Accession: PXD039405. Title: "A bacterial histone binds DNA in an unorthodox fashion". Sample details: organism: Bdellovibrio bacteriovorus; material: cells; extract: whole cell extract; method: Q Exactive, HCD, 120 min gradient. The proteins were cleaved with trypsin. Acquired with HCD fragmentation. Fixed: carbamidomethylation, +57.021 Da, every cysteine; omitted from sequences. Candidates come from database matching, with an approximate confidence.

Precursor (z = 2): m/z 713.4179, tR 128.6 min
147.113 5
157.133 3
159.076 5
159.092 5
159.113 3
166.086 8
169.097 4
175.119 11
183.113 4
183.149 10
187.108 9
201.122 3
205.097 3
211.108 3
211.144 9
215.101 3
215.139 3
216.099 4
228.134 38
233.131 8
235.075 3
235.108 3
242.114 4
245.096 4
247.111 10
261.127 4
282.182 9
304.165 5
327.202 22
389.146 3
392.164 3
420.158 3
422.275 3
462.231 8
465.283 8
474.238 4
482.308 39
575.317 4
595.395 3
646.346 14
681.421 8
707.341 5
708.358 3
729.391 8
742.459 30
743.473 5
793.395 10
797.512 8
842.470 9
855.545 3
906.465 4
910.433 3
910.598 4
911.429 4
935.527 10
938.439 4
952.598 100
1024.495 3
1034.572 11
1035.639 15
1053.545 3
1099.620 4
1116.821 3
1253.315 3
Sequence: LNVM(ox)PIFLPPLR
Assignment confidence: 0.99
Not ruled out: nothing close
Precursor mass error: -0.1 ppm
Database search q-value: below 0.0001
Precursor neutral mass: 1424.821 Da
Order not fixed by the main ion series: L1-N2, P9-L11
Assigned peaks: y1 = 175.12 | y4 = 482.31 | y5 = 595.40 | y6 = 742.46 | y7 = 855.55 | y8 = 952.60 | b2 = 228.13 | b3 = 327.20 | b4 = 474.24 | y4-NH3 = 465.28 | y9-CH4SO = 1035.64 | b2-NH3 = 211.11 | precursor-CH4SO(2+) = 681.42 | int. PI-CO = 183.15 | int. PI = 211.14 | int. M(ox)P = 245.10 | int. VM(ox) = 247.11